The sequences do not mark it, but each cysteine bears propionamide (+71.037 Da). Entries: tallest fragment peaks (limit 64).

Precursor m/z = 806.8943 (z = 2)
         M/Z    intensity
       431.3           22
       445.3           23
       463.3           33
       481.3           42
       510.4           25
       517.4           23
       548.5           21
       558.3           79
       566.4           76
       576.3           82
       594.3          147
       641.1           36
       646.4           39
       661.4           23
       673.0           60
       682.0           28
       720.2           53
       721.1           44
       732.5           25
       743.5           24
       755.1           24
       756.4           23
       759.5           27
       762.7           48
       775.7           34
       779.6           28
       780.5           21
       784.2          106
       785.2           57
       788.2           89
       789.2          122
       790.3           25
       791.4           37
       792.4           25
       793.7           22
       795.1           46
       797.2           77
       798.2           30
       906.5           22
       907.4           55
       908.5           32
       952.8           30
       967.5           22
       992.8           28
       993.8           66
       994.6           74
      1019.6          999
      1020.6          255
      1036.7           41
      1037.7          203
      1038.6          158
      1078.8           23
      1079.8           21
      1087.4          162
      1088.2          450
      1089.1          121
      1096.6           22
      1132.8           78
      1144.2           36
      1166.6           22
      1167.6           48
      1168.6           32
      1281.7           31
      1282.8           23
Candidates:
* YSTEIPYLENDIR, almost certain
Molecular formula: C72H109N17O25 | Calculated monoisotopic mass: 1611.7781 Da | Mass error: -2.5 ppm | Matched intensity: 38% | Protein's organism: Clostridioides difficile | Residues whose order the peaks leave open: Y1-E4, P6-Y7, N10-R13
Annotated peaks:
m/z 463.3: b4-H2O
m/z 481.3: b4
m/z 517.4: y4
m/z 566.4: a5
m/z 576.3: b5-H2O
m/z 594.3: b5
m/z 646.4: y5
m/z 759.5: y6
m/z 967.5: b8
m/z 1019.6: y8
m/z 1020.6: y8 isotope
m/z 1096.6: b9
m/z 1132.8: y9

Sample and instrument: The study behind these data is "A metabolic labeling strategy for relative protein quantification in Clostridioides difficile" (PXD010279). The sample was obtained from Clostridioides difficile 630. Sample conditions: strain: 630Δerm; material: cells; extract: cytosolic protein fraction; medium: brain heart infusion (BHI) complex medium; time: late exponential phase; internal standard: 15N-labelled cells grown on 15N-CDCM. Proteolysis was carried out with trypsin. Fragmentation by CID; spectra measured on LTQ Orbitrap Velos. Low-resolution MS/MS; allow 0.5 m/z on fragment masses.